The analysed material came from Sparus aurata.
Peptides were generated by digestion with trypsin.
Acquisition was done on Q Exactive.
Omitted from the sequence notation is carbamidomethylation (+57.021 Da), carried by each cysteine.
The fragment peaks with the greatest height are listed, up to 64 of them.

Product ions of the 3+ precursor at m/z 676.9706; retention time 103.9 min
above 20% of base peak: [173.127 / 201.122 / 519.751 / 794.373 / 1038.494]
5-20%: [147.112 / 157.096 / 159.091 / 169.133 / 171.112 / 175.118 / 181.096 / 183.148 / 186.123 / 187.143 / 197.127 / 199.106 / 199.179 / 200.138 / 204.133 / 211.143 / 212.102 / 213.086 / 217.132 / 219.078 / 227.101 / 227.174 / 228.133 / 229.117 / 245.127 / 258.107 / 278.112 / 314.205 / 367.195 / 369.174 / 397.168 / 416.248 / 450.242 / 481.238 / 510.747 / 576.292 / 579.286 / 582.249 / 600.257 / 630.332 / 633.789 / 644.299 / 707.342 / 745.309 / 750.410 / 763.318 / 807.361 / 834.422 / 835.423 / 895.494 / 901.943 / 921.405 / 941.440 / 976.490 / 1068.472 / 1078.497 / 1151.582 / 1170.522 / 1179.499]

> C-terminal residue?
That is lysine (K).

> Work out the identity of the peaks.
147.11: y1+
186.12: y2-H2O+
204.13: y2+
258.11: b2+
367.20: y3+
397.17: b4-NH3+
481.24: y4+
582.25: b6-H2O+
600.26: b6+
633.79: y10++
644.30: y5+
745.31: b7-H2O+
763.32: b7+
807.36: y6+
921.41: y7+
1068.47: y8+

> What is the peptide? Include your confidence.
QEGVEGYPTFNYYNYGK (very strong)
Probably co-isolated: TVLPFSQEFQR (2+), giving y1+ 175.12, b2+ 201.12, b3+ 314.21, y3+ 450.24, y4+ 579.29, y5+ 707.34, y6+ 794.37, y7+ 941.44, y8+ 1038.49, y9+ 1151.58